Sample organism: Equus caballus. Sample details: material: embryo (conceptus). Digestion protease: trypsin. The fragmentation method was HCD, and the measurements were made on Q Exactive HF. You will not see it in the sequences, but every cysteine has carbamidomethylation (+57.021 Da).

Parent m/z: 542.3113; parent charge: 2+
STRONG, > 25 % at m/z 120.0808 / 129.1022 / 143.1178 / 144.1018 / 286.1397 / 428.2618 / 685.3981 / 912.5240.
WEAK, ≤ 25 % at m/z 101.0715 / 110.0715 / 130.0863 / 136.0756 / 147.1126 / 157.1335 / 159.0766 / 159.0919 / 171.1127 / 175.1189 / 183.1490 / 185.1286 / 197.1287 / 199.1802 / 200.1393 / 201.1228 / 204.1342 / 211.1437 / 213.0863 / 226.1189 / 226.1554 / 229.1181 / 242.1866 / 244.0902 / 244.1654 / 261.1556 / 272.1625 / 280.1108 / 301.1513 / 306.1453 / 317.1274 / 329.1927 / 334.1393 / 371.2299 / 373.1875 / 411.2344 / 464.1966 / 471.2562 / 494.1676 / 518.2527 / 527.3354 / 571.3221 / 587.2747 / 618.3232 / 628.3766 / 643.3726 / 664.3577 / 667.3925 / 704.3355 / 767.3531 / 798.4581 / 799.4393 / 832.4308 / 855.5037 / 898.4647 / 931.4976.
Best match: IDGIGTVPVGR, probability 0.99
Monoisotopic mass: 1082.6084 Da | Precursor mass error: -0.3 ppm | Intensity explained: 27%
Annotation: y1 = 175.12 | a2 = 201.12 | b2 = 229.12 | int(IGT) = 272.16 | b3 = 286.14 | int(IGTV) = 371.23 | y4-NH3 = 411.23 | y4 = 428.26 | y6 = 628.38 | y7-H2O = 667.39 | y7 = 685.40 | y9 = 855.50